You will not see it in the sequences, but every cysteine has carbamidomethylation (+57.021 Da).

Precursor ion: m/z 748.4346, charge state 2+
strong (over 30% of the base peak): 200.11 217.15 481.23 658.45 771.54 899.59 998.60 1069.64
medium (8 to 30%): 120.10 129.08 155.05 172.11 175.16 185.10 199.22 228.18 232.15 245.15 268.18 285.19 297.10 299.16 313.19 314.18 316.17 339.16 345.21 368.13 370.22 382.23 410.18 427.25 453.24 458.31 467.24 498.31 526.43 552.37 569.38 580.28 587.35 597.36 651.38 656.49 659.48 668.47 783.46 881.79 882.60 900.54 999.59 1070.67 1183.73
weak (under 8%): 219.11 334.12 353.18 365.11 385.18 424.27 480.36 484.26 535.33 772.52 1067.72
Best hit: GAALNAVQIAELLGR
Confidence in the match: secure, 99%
Modified residues: none; Formula: C65H114N20O20; Mass error: +1.9 ppm; Share of listed intensity explained: 63%; Bond coverage: 13 of 14; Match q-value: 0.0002
Fragment matches:
mz,ion
129.08,b2
172.11,a3
175.16,y1
200.11,b3
232.15,y2
285.19,a4
313.19,b4
345.21,y3
410.18,b5-17
427.25,b5
458.31,y4
480.36,b6-18
481.23,b6-17
498.31,b6
535.33,y10^2+
569.38,y5-18 or a7
580.28,b7-17
587.35,y5
597.36,b7
658.45,y6
659.48,y6 isotope
771.54,y7
772.52,y7 isotope
899.59,y8
900.54,y8 isotope
998.60,y9
999.59,y9 isotope
1069.64,y10
1070.67,y10 isotope
1183.73,y11

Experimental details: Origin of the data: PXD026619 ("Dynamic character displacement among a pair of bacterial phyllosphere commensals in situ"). The study's record names Rhizobium sp. Leaf68 and Sphingomonas sp. Leaf257. The digesting enzyme was trypsin. Tandem mass spectra were obtained on Orbitrap Fusion by means of HCD fragmentation. Low-resolution MS/MS; allow 0.5 m/z on fragment masses.